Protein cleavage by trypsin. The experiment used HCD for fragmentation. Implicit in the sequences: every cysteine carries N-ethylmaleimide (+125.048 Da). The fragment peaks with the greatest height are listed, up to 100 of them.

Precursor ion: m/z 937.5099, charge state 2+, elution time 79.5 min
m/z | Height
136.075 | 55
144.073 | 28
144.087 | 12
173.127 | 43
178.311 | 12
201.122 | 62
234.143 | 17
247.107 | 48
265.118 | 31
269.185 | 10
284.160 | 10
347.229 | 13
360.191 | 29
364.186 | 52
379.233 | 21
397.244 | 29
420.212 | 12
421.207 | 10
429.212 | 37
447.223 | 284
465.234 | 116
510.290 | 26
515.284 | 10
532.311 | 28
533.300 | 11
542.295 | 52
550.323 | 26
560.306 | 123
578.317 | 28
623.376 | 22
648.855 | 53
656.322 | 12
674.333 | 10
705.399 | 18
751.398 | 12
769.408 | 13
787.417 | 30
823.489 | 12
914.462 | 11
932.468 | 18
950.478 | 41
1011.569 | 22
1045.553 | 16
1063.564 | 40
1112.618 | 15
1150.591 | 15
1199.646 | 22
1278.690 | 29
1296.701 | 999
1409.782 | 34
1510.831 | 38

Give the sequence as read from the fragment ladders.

For precursor m/z 937.5099 and charge 2+: neutral mass 1873.005 Da.

y ions read from the C-terminal end; the starting point is water plus a proton (19.018):
y2 234.143: +215.125 = a gap that may be K + S (this step gives no order)
y3 347.229: +113.086 = L/I
y4 510.290: +163.061 = Y
y5 623.376: +113.086 = L/I
y7 823.489: +200.113 = a gap that may be L/I + S, or T + V (this step gives no order)
y9 1011.569: +188.080 = a gap that may be G + M, or S + T (this step gives no order)
y10 1112.618: +101.049 = T
y11 1199.646: +87.028 = S
y12 1296.701: +97.055 = P
y13 1409.782: +113.081 = L/I
y14 1510.831: +101.049 = T
How far from the last y ion to MH+? 363.18 = a stretch that the mass alone does not identify

The b ladder begins at 1.007 (a proton) and is read from the N-terminus:
b2 201.122: +200.115 = a gap that may be L/I + S, or T + V (this step gives no order)
b3 364.186: +163.064 = Y
b4 465.234: +101.048 = T
b5 578.317: +113.083 = L/I
b? 950.478: +372.161 = perhaps W + W

Between the cleavages of b 950.478 and y 1011.569, by the precursor mass: 87.03 = S
Between the cleavages of b 950.478 and y 823.489, by the precursor mass: 101.05 = T

Putting the steps together: [200.115]YTLPSTST[200.113]LYL[215.125]. This is not a full sequence. L = Leu or Ile.

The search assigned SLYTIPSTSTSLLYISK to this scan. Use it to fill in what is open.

SL weighs 200.116, for the gap of 200.115.
SL weighs 200.116, for the gap of 200.113.
SK weighs 215.127, for the gap of 215.125.
Whole peptide: calculated 1873.008 Da, measured 1873.005.

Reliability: confident
Ions assigned: 136.075 (imm. Y), 173.127 (a2), 201.122 (b2), 234.143 (y2), 247.107 (internal YT-H2O), 265.118 (internal YT), 347.229 (y3), 364.186 (b3), 447.223 (b4-H2O), 465.234 (b4), 510.290 (y4), 550.323 (a5), 560.306 (b5-H2O), 578.317 (b5), 623.376 (y5), 648.855 (y12(2+)), 705.399 (y13(2+)), 823.489 (y7), 932.468 (b9-H2O), 950.478 (b9), 1011.569 (y9), 1112.618 (y10), 1199.646 (y11), 1278.690 (y12-H2O), 1296.701 (y12), 1409.782 (y13), 1510.831 (y14)